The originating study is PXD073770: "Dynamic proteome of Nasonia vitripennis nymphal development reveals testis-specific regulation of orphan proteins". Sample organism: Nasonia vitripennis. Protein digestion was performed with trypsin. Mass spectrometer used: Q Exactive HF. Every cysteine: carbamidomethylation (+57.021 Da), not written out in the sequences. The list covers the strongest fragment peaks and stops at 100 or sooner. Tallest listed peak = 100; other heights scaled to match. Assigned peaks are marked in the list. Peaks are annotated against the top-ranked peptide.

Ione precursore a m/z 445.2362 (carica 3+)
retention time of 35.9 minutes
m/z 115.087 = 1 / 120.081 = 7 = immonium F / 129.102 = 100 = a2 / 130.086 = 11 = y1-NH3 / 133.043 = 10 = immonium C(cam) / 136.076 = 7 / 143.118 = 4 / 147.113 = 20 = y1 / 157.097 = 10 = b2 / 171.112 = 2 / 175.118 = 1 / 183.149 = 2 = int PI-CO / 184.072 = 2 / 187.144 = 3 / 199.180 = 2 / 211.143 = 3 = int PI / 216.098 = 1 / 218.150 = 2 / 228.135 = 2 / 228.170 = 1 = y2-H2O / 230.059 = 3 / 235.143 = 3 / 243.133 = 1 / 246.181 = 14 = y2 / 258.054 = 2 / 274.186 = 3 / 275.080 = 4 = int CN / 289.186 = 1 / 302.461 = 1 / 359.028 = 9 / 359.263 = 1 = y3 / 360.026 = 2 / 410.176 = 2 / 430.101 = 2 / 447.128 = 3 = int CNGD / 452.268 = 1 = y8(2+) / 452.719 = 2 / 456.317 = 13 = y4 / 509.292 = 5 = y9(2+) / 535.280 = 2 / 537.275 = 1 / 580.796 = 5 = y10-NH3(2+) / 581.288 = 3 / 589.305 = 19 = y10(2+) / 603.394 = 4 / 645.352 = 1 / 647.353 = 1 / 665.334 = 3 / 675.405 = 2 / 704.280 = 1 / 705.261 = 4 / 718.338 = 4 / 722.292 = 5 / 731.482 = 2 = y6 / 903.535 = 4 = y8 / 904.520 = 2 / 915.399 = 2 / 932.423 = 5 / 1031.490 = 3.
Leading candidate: GVCNGDKFPIVK - 99%
Theoretical neutral mass: 1332.6860 Da
Error: +0.6 ppm
Explained intensity: 70%
Bonds covered: 8 of 11
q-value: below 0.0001
Protein match: GH18 domain-containing protein (100115837, A0A7M7G1W5)
Residues: 420-431
Order not fixed by the main ion series: G1-V2, G5-D6, K7-F8